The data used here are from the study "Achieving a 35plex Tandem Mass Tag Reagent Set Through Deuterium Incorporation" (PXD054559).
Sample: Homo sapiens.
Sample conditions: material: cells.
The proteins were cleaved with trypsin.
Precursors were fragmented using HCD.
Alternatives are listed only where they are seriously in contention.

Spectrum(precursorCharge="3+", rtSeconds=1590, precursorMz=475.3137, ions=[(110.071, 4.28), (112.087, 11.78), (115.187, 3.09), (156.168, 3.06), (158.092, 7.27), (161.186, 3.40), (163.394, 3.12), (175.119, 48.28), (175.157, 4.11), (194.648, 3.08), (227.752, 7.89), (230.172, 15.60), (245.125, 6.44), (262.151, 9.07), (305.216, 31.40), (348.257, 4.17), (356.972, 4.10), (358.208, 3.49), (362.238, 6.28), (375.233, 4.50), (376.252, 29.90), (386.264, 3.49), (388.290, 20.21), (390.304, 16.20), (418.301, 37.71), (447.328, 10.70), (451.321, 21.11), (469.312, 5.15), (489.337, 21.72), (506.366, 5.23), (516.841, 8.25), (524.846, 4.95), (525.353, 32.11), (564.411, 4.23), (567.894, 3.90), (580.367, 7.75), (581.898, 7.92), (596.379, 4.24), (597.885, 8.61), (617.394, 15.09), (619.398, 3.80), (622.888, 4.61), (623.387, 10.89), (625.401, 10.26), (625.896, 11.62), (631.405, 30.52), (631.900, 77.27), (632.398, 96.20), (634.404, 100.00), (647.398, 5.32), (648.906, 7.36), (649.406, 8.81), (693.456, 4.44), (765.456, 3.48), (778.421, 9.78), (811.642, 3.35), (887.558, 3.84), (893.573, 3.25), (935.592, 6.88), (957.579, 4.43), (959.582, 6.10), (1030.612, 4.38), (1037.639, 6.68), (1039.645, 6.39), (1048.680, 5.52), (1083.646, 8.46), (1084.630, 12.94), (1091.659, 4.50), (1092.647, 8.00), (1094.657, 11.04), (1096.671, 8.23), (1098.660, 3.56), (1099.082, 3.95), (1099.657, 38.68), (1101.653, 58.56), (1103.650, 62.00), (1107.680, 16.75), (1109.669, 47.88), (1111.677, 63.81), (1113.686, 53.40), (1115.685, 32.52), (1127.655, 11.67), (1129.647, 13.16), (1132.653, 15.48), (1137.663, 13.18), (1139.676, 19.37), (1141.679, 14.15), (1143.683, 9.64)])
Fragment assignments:
- 112.087: imm R-NH3
- 158.092: y1-NH3
- 175.119: y1
- 245.125: y2-NH3
- 262.151: y2
- 305.216: cleaved tag
- 348.257: a1
- 358.208: y3-NH3
- 375.233: y3
- 376.252: b1
- 469.312: precursor-H2O+++
- 489.337: b2
- 516.841: b4-NH3++
- 524.846: y6++
- 525.353: b4++
- 581.898: b5++
- 617.394: b3
- 625.401: b6++
- 935.592: y5
- 1048.680: y6
Peptide call: (tmtpro)-ALQK(tmtpro)LSR
Confidence: 99%
Mods: a TMTpro tag on the N-terminus and a TMTpro tag on K4 | Formula: C51[13C]14H116N14[15N]4O16 | Precursor error: +1.7 ppm | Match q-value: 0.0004 | From protein: SR-related and CTD-associated factor 4 (SCAF4, O95104) | Location: 559-565 | Organism: Homo sapiens | Measured neutral mass: 1422.919 Da | Order taken from the database: none